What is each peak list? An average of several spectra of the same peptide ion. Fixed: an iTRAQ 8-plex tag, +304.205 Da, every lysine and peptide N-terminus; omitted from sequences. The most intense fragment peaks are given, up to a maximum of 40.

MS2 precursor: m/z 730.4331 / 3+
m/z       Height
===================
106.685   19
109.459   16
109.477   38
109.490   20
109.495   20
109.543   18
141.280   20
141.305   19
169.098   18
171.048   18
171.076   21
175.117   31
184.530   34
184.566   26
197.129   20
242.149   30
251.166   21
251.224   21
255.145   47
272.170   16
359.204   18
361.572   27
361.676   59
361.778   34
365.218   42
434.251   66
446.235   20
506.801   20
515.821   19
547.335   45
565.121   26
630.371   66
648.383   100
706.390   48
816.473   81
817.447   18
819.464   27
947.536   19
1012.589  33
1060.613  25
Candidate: ELTPAITVLQLFLSSPR
Assignment confidence: 99%
PTMs: only the fixed ones
Calculated mass: 2188.2774 Da
Share of listed intensity explained: 54%
Taxon: Arabidopsis thaliana
Fragment annotation: 169.098 = int PA, 175.117 = y1, 242.149 = int LQ, 255.145 = y2-NH3, 272.170 = y2, 359.204 = y3, 434.251 = b1, 446.235 = y4, 547.335 = b2, 630.371 = b3-H2O, 648.383 = b3, 706.390 = y6, 816.473 = b5, 819.464 = y7, 947.536 = y8, 1012.589 = b7-H2O, 1060.613 = y9

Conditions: The biological material was derived from Arabidopsis thaliana. Precursors were fragmented using HCD.